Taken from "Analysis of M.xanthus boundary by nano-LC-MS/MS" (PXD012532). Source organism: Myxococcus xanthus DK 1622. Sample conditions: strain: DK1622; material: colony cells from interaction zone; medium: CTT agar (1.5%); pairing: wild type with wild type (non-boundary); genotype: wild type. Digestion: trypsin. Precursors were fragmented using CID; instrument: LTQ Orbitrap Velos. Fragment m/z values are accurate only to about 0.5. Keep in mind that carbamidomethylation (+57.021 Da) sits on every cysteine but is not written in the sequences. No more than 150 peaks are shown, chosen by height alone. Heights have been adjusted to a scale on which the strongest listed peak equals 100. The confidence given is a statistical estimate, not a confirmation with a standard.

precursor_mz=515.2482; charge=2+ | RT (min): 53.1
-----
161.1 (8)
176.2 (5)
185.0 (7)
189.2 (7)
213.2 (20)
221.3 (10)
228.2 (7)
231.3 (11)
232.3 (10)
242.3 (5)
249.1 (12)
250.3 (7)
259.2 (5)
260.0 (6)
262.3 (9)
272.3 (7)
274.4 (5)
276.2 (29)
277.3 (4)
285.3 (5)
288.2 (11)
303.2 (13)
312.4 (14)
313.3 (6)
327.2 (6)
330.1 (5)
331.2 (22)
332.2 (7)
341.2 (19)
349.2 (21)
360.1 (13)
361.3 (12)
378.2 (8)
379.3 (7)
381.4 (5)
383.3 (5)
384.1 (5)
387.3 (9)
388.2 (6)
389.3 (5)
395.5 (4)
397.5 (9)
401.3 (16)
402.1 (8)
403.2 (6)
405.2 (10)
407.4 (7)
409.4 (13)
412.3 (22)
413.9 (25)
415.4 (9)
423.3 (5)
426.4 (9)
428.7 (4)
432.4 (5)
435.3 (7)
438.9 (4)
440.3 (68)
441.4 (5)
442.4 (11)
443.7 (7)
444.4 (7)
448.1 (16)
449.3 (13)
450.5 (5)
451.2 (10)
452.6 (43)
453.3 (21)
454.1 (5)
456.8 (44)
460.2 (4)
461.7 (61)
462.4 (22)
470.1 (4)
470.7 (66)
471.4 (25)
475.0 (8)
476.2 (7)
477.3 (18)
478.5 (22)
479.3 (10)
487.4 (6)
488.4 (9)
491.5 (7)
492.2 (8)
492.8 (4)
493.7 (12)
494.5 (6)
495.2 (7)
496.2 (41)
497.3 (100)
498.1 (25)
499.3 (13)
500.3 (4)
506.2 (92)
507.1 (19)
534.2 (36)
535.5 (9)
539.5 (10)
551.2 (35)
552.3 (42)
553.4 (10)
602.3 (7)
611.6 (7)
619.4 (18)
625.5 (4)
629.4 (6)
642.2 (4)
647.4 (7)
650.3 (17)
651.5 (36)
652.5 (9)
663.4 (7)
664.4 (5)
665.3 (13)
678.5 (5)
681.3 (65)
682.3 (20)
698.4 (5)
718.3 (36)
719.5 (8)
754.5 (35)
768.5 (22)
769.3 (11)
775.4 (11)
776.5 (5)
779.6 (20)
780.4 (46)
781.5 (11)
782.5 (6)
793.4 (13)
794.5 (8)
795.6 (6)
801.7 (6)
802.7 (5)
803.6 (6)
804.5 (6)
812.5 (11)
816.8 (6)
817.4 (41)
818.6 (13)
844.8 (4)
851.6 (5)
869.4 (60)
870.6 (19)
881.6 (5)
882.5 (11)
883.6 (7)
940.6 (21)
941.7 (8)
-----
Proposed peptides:
  FKEEFSTAA: 0.99
Formula: C47H68N10O16; Monoisotopic mass: 1028.4815 Da; Explained intensity: 23%; Measured neutral mass: 1028.482 Da; Order not shown by the fragments: none
Ions assigned:
ion	m/z
y2+	161.1
y3+	262.3
y4+	349.2
y5+	496.2
y7+	754.5
y8+	882.5
b2+	276.2
b3+	405.2
b4+	534.2
b5+	681.3
b7+	869.4
y4-H2O+	331.2
b2-NH3+	259.2
b3-H2O+	387.3
b5-H2O+	663.4
parent-H2O++	506.2
b5+ M+1	682.3
b7+ M+1	870.6
y8+ M+1	883.6